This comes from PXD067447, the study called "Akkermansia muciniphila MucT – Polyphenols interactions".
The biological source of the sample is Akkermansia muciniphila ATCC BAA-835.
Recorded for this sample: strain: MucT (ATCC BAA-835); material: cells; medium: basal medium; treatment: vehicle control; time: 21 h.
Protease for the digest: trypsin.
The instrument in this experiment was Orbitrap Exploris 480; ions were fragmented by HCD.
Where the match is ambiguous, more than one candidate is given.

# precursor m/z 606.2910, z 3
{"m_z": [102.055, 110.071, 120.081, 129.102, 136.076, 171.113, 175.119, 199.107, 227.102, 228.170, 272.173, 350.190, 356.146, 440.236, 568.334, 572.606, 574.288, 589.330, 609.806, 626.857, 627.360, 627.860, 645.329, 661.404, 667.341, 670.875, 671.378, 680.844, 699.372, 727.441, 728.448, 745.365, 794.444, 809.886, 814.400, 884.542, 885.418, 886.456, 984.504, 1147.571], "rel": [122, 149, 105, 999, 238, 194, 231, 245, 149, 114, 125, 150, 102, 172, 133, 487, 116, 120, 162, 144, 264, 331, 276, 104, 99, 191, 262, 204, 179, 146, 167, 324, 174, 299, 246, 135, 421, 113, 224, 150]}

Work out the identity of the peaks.
175.119	y1 +R
440.236	y3 +QH
568.334	y4 +K
699.372	y5 +M
350.190	y5++
814.400	y6 +D
984.504	y8 +VA
1147.571	y9 +Y
574.288	y9++
609.806	y10++ +A
645.329	y11++ +A
680.844	y12++ +A
745.365	y13++ +E
809.886	y14++ +E
572.606	y15+++ +P
199.107	b2 +TP
171.113	a2
227.102	int(PE)
356.146	int(PEE)
102.055	imm. E
110.071	imm. H
136.076	imm. Y

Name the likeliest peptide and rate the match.
TPEEAAAYVADMKQHR
Estimated confidence: 99%